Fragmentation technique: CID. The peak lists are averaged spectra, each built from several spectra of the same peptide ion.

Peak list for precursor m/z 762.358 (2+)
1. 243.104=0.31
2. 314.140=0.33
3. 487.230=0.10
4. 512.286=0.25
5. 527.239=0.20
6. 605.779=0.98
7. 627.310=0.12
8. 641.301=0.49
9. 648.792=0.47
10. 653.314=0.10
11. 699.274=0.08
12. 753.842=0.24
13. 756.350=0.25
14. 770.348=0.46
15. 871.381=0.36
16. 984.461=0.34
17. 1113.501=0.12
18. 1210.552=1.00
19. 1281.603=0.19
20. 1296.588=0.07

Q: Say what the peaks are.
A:
512.29 y4
627.31 y5 +D
756.35 y6 +E
871.38 y7 +D
984.46 y8 +I
1113.50 y9 +E
1210.55 y10 +P
605.78 y10^2
1281.60 y11 +A
641.30 y11^2
243.10 b3 +NGA
314.14 b4 +A
653.31 b7 +PEI
753.84 parent-NH3^2
699.27 int. PEIDED

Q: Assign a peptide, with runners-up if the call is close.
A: NGAAPEIDEDLHSR, very strong, 99%

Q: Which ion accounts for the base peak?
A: m/z 1210.552 is assigned as y10, that is, the last 10 residues (PEIDEDLHSR), charge 1+.